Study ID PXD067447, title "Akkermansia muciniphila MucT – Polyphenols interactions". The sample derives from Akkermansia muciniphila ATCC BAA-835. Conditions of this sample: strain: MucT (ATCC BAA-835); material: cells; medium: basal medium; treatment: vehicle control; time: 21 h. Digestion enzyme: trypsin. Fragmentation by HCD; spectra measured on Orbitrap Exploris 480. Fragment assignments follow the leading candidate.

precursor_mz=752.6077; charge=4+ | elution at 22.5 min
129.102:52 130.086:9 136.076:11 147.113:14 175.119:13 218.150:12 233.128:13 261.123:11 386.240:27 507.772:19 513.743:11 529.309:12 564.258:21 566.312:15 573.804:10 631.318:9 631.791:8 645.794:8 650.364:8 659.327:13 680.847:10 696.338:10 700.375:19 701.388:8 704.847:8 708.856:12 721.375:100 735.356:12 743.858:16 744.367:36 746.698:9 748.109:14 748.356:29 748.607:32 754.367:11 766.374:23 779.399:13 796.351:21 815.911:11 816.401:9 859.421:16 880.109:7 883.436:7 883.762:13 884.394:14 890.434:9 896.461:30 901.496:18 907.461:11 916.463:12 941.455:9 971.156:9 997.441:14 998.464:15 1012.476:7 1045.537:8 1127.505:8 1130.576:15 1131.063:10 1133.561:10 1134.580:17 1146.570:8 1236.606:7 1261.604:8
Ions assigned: 147.113 is y1, 218.150 is y2, 386.240 is y4, 700.375 is y6, 507.772 is y9++, 659.327 is y12++, 708.856 is y13++, 766.374 is y14++, 815.911 is y15++, 859.421 is y16++, 998.464 is y18++, 884.394 is b9, 1012.476 is b10, 1127.505 is b11, 564.258 is b11++, 645.794 is b12++, 796.351 is b15++, 997.441 is b19++, 129.102 is y1-H2O, 130.086 is y1-NH3, 748.109 is precursor-H2O++++, 748.356 is precursor-NH3++++, 136.076 is imm(Y), 748.607 is precursor-NH3++++ M+1
Putative IDs:
1. [Gln->pyro-Glu]-QDGSSNGRVKDYSVDVSTDGEKWQPAAK - 90%
PTMs: cyclisation to pyroglutamate on the N-terminus
Precursor mass error: +2.1 ppm
Intensity explained: 43%
Bond coverage: 13 of 27
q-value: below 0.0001
Protein: beta-galactosidase (Amuc_0824, B2UQC2)
Protein positions: 1188-1215
Organism: Akkermansia muciniphila
Observed mass: 3006.402 Da
Residues the ladder does not order: Q1-V9, S17-D19, G20-K22, W23-Q24, P25-A26